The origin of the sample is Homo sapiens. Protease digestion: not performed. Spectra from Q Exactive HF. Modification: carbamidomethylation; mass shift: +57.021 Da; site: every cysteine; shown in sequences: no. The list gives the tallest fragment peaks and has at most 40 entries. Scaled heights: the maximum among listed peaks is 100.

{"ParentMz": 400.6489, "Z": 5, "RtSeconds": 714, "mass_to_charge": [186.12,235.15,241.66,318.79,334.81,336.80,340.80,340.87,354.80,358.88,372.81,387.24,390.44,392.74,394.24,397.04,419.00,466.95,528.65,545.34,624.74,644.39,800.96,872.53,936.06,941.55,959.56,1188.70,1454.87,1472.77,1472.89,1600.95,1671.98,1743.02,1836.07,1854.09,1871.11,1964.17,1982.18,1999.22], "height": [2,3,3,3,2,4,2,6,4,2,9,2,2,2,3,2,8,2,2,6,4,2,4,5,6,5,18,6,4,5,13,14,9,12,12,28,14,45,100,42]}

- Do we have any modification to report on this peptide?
  Negative.

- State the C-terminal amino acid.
  Lysine, symbol K.

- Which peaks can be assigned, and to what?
  545.34 y(5); 872.53 y(8) +AQK; 959.56 y(9) +S; 1188.70 y(11) +TK; 644.39 y(12)^2+ +V; 1472.89 y(14) +GK; 1600.95 y(16) +GA; 1671.98 y(17) +A; 1743.02 y(18) +A; 1871.11 y(19) +K; 936.06 y(19)^2+; 1454.87 b(15); 392.74 y(7)-NH3^2+; 941.55 y(9)-H2O; 1854.09 y(19)-NH3; 1836.07 b(19)-NH3; 397.04 parent-H2O^5+

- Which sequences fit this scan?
  #1 KKAAGAGKVTKSAQKAQKAK | 99%